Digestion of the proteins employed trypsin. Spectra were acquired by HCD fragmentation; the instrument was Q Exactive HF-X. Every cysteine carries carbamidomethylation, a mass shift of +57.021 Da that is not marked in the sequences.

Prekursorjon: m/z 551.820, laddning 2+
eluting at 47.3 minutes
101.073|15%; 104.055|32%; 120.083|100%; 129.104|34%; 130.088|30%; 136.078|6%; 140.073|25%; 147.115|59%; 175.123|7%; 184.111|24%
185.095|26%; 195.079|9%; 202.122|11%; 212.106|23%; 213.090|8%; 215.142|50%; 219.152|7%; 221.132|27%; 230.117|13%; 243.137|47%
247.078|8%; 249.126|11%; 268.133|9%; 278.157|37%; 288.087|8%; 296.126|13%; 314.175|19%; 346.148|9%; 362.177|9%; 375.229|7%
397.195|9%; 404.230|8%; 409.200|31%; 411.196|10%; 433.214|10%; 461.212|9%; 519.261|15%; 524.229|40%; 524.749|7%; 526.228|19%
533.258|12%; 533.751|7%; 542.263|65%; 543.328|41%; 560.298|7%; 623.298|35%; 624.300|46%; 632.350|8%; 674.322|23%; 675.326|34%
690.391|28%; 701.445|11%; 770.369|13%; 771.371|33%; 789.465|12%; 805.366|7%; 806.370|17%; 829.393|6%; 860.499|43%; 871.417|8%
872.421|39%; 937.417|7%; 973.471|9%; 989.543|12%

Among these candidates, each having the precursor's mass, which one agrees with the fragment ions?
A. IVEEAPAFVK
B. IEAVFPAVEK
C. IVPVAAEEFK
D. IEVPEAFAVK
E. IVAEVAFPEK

B

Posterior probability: 99%
Annotated peaks: 120.083 [imm. F], 147.115 [y1], 215.142 [a2], 243.137 [b2], 860.499 [y8], 129.104 [y1-18], 130.088 [y1-17], 690.391 [y6], 314.175 [b3], 989.543 [y9], 789.465 [y7], 375.229 [y3]
Another precursor seems to contribute: QTTFVDMMK, charge 2, m/z 550.77; its peaks: 230.117 [b2], 278.157 [y2], 409.200 [y3], 524.229 [y4], 623.298 [y5], 770.369 [y6], 871.417 [y7]